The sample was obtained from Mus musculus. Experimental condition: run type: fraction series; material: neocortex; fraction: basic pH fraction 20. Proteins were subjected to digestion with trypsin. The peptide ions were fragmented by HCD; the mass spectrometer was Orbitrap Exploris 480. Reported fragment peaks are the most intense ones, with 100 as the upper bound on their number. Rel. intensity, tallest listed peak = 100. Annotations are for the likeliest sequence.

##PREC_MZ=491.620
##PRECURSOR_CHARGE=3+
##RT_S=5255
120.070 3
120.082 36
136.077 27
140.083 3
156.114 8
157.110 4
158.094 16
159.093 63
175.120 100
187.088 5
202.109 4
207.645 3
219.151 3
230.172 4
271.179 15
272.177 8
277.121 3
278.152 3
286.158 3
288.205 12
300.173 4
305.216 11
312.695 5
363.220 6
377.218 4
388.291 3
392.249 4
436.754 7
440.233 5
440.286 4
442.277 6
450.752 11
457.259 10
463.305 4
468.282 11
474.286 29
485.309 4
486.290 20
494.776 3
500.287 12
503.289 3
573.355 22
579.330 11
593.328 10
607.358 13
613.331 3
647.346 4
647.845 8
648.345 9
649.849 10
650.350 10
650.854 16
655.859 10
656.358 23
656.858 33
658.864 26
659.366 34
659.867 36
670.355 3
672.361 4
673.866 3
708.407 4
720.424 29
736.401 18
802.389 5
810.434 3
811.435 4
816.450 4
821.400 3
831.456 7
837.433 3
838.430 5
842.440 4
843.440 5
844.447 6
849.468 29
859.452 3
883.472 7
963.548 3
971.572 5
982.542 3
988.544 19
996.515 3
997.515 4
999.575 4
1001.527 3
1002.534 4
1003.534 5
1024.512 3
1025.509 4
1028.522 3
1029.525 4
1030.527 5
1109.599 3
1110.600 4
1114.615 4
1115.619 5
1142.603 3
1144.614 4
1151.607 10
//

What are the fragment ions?
  120.082 F immonium
  136.077 Y immonium
  157.110 y1-H2O
  158.094 y1-NH3
  159.093 W immonium
  175.120 y1
  271.179 y2-NH3
  272.177 int(WL-CO)
  277.121 int(EF)
  286.158 int(VW)
  288.205 y2
  300.173 int(WL)
  305.216 whole tag
  312.695 b2^2
  377.218 b3^2
  440.286 a1
  450.752 b4^2
  457.259 y3-NH3
  468.282 b1
  474.286 y3
  494.776 y7-NH3^2
  500.287 b5^2
  503.289 y7^2
  573.355 y4
  593.328 b6^2
  607.358 b2-NH3
  720.424 y5
  736.401 b3-NH3
  831.456 y6-H2O
  849.468 y6
  883.472 b4-NH3
  971.572 a5
  982.542 b5-NH3
  988.544 y7-NH3
  999.575 b5

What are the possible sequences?
  (+304.21)-YREFVWLR (0.99)

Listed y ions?
y1, y2, y3, y4, y5, y6 and y7.

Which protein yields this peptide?
Sorting nexin-10 (Snx10, Q9CWT3), residues 54 to 61; it is shared, with other genes numbering 1.

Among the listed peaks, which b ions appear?
b1, b2, b3, b4, b5 and b6.

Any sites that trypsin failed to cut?
Cleavage did not occur after R2; the total is 1.